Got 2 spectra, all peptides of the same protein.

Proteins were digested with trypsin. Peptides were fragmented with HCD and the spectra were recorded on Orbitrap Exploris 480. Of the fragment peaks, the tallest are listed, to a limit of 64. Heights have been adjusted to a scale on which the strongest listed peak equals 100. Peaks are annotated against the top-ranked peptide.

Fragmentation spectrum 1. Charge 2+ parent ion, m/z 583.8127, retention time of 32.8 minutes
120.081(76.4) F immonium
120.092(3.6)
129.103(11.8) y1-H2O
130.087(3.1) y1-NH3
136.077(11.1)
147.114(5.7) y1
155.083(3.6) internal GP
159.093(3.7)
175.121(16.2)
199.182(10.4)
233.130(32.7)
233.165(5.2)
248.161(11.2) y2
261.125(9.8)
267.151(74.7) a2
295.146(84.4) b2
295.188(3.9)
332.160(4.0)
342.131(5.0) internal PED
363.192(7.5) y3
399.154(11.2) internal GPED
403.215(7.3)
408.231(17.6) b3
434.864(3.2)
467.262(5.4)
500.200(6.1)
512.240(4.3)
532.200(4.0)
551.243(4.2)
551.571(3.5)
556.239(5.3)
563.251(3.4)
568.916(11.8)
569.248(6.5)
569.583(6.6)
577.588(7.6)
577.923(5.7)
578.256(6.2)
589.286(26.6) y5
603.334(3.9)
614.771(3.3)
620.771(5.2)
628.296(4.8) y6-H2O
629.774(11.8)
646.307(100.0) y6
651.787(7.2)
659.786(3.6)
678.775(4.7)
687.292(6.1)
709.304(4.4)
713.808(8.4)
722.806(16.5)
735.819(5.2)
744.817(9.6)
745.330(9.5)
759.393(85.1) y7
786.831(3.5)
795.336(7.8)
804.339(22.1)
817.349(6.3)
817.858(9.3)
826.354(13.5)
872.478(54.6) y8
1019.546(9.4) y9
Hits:
1. FFIIGPEDTK, 99%

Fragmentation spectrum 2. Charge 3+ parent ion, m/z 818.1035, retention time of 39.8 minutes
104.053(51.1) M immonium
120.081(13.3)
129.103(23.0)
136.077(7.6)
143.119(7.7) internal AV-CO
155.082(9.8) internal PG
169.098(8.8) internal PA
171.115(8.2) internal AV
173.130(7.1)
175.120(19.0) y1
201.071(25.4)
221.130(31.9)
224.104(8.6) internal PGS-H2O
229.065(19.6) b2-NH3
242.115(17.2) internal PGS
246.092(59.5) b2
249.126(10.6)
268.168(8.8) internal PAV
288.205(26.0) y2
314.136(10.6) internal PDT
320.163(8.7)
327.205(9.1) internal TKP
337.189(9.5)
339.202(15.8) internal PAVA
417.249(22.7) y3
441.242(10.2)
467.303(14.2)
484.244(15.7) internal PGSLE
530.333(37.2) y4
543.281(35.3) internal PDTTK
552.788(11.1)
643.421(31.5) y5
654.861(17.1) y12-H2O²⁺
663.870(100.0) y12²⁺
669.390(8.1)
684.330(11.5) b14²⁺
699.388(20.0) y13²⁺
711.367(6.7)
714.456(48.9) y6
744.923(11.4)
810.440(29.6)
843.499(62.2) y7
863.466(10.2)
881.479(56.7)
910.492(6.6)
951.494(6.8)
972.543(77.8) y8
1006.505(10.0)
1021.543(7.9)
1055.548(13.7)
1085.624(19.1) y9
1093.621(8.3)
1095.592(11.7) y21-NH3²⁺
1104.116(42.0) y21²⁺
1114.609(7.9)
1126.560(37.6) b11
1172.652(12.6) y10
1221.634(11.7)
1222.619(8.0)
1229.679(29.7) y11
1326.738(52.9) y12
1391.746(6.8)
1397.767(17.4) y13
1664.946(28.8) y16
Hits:
1. MNPDTTKPAVAPGSLEEALLEIR, 99%

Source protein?
Bifunctional chorismate mutase/prephenate dehydratase (C3Y92_17730, A0A4P6HPF5, Solidesulfovibrio carbinolicus).

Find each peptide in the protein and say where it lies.
MNPDTTKPAVAPGSLEEALLEIR (1-23), FFIIGPEDTK (273-282).

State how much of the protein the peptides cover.
They cover 33 of 384 residues (9%).